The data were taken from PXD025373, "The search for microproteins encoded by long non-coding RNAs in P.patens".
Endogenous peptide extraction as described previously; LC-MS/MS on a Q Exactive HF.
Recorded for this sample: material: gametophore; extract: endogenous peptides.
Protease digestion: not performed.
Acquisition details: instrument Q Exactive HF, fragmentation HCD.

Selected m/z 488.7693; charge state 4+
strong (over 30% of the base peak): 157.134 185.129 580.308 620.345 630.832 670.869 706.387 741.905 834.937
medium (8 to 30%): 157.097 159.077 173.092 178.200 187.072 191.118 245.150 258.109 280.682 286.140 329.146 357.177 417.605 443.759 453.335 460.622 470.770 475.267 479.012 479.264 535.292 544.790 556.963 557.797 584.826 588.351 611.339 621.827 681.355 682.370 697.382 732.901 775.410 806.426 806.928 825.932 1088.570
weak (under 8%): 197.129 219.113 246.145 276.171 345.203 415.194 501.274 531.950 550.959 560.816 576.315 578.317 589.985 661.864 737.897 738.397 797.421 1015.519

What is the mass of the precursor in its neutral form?
1951.048 Da, i.e. (m/z − 1.00728) × 4.

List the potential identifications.
AIVGEAATAVEARKAVTGHT, 0.99

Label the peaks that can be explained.
y4 415.19
y9 2+ 470.77
y10 2+ 535.29
y11 2+ 584.83
y13 2+ 670.87
y14 2+ 706.39
y15 2+ 741.91
y16 2+ 806.43
y17 2+ 834.94
y17 3+ 556.96
y18 3+ 589.99
b2 185.13
b13 2+ 620.35
y11-NH3 2+ 576.32
y13-H2O 2+ 661.86
y14-H2O 2+ 697.38
y15-H2O 2+ 732.90
y16-H2O 2+ 797.42
y17-H2O 2+ 825.93
b13-H2O 2+ 611.34
a2 157.13
int VG 157.10
int TG 159.08
int AT 173.09
int GE 187.07
int GEA 258.11
int VGE 286.14
int GEAA 329.15
int VGEA 357.18
y16 2+ 13C 806.93

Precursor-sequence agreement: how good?
The m/z calculates to 488.7694, so the error is -0.3 ppm.